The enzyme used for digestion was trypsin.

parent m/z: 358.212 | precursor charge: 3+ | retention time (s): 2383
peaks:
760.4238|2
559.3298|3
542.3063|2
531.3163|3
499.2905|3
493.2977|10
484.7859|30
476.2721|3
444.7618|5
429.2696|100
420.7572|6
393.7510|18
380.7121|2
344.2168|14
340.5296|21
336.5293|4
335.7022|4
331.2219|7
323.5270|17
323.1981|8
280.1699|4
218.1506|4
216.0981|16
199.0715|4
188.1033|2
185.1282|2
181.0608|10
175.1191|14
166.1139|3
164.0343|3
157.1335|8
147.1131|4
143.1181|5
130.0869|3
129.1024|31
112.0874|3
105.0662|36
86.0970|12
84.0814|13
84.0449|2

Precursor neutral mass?
Applying (m/z − 1.00728) × 3 yields 1071.614 Da.

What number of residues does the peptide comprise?
The peptide has 9 residues.

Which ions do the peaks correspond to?
84.0449 immonium E-H2O, 84.0814 immonium K-NH3, 112.0874 immonium R-NH3, 166.1139 y2++, 175.1191 y1, 188.1033 a2, 199.0715 b2-NH3, 216.0981 b2, 280.1699 y4++, 331.2219 y2, 335.7022 y5-NH3++, 344.2168 y5++, 393.7510 y6++, 420.7572 y7-NH3++, 429.2696 y7++, 484.7859 y8-NH3++, 493.2977 y8++, 542.3063 y4-NH3, 559.3298 y4

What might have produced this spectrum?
{"SQAVKVERR": "99%"}